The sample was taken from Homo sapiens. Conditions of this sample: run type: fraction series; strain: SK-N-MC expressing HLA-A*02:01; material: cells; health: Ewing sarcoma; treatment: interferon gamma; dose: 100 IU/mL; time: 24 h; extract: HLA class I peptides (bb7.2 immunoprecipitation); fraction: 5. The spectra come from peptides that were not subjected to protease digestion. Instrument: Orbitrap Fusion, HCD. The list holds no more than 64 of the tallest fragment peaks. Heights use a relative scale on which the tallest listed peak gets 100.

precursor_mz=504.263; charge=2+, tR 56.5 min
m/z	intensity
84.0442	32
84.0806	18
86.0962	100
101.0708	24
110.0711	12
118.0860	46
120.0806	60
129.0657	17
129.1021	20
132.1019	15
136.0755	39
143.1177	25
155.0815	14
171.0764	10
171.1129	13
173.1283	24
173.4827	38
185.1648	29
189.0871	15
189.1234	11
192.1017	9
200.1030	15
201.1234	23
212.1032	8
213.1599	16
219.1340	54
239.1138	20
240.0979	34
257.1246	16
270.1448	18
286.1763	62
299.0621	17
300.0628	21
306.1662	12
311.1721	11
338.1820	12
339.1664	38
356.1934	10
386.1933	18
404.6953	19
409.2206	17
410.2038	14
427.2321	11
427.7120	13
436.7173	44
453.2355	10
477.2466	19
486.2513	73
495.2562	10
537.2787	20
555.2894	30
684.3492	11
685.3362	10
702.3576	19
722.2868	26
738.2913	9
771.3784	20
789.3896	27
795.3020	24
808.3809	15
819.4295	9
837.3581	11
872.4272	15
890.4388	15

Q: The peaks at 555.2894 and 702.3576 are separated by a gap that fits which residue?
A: They sit 147.0682 apart, and that matches phenylalanine (F) (residue mass 147.0684).

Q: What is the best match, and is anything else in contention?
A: QQVAQFSTV (99%)

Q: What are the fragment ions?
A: y1 = 118.0860 | y2 = 219.1340 | y3 = 306.1662 | y4 = 453.2355 | b2 = 257.1246 | b3 = 356.1934 | b4 = 427.2321 | b5 = 555.2894 | b6 = 702.3576 | b7 = 789.3896 | b8 = 890.4388 | y2-H2O = 201.1234 | b2-H2O = 239.1138 | b2-NH3 = 240.0979 | b3-H2O = 338.1820 | b3-NH3 = 339.1664 | b4-H2O = 409.2206 | b4-NH3 = 410.2038 | b5-H2O = 537.2787 | b6-H2O = 684.3492 | b6-NH3 = 685.3362 | b7-H2O = 771.3784 | b8-H2O = 872.4272 | a1 = 101.0708 | precursor-H2O^2 = 495.2562 | imm(Q-NH3) = 84.0442 | imm(F) = 120.0806